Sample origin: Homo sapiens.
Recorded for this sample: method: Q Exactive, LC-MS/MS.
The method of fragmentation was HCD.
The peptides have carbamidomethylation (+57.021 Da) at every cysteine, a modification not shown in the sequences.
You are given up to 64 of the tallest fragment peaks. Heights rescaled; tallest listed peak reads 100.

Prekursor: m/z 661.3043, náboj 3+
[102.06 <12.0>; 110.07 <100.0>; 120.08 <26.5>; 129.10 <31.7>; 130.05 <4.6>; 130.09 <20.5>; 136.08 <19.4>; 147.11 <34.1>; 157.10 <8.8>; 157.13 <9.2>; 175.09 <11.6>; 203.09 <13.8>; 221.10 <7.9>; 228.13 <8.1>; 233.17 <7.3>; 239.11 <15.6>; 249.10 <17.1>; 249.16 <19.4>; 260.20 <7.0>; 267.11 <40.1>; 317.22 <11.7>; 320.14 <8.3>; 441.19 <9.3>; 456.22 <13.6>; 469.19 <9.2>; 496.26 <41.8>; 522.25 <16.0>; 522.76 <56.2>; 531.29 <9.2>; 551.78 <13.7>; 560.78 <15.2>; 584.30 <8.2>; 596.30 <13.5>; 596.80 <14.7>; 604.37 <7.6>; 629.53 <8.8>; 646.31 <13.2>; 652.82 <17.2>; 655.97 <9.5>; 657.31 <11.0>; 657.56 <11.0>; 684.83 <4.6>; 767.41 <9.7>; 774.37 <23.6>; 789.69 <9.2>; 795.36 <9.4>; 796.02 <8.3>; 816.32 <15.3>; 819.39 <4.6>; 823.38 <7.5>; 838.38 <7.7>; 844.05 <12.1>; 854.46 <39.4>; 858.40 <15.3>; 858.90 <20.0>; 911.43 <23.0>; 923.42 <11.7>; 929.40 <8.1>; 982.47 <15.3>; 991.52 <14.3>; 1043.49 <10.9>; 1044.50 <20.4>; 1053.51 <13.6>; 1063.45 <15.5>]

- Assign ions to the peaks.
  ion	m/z
E immonium	102.06
H immonium	110.07
F immonium	120.08
y1-NH3	130.05
a2	239.11
b2-H2O	249.10
b2	267.11
b3-H2O	320.14
y7^2+	456.22
y4	531.29
y5	646.31
y12^2+	684.83
y6	774.37
b14-H2O^2+	795.36
b7	816.32
y15^2+	858.40
y15^2+ isotope	858.90
y7	911.43
b8	929.40
y8	982.47
y9	1053.51

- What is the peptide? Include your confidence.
  * HEAFESDLAAHQDRVEQ: secure, 99%

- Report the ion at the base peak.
  m/z 110.07 is H immonium: the immonium ion of histidine.

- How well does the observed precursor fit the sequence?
  Taking 661.3048 as the calculated m/z, the error equals -0.8 ppm.